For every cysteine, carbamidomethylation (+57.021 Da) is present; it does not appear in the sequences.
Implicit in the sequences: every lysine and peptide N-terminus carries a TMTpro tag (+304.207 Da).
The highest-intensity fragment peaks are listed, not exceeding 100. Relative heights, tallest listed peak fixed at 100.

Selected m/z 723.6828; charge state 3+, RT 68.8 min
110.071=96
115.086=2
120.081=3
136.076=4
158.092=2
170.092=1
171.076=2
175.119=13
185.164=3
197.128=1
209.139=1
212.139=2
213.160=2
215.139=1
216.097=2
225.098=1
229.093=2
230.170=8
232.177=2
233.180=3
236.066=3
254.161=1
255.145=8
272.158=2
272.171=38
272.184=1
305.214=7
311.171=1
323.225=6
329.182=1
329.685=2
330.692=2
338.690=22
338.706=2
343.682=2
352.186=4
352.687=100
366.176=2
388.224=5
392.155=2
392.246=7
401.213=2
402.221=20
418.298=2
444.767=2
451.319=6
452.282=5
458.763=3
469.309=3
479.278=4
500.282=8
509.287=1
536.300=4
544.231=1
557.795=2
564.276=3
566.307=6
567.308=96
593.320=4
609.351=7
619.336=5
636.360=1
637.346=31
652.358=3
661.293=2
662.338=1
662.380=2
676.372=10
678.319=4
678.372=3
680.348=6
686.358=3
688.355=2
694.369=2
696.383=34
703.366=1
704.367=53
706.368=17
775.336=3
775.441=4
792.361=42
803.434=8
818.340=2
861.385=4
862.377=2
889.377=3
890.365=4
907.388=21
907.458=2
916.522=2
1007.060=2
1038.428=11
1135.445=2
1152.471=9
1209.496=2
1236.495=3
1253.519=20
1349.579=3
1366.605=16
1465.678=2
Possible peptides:
#1 FDHVITNMN[Deamidated]NNYEPR (prob. 99%)
Calculated mass: 2168.0281 Da
Error: -0.7 ppm
Backbone bonds with an ion: 14 of 14
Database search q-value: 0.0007
Species: Homo sapiens
Order taken from the database: none
Peak assignments: 175.119 [y1], 272.171 [y2], 401.213 [y3], 564.276 [y4], 678.319 [y5], 792.361 [y6], 907.388 [y7], 1038.428 [y8], 1152.471 [y9], 1253.519 [y10], 1366.605 [y11], 1465.678 [y12], 452.282 [b1], 567.308 [b2], 704.367 [b3], 352.687 [b3²⁺], 803.434 [b4], 402.221 [b4²⁺], 916.522 [b5], 458.763 [b5²⁺], 509.287 [b6²⁺], 566.307 [b7²⁺], 158.092 [y1-NH3], 254.161 [y2-H2O], 255.145 [y2-NH3], 661.293 [y5-NH3], 775.336 [y6-NH3], 889.377 [y7-H2O], 890.365 [y7-NH3], 1135.445 [y9-NH3], 1236.495 [y10-NH3], 1349.579 [y11-NH3], 686.358 [b3-H2O], 343.682 [b3-H2O²⁺], 500.282 [b6-H2O²⁺], 557.795 [b7-NH3²⁺], 676.372 [a3], 775.441 [a4], 185.164 [VI-CO internal], 197.128 [IT-H2O internal], 213.160 [VI internal], 215.139 [IT internal], 216.097 [TN internal], 229.093 [NN internal], 311.171 [ITN-H2O internal], 329.182 [ITN internal], 392.155 [NNY internal], 110.071 [immonium H], 120.081 [immonium F], 136.076 [immonium Y], 305.214 [cleaved tag]

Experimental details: Organism(s): Homo sapiens. Peptides were generated by digestion with trypsin. MS/MS on Orbitrap Exploris 480, fragmentation by HCD.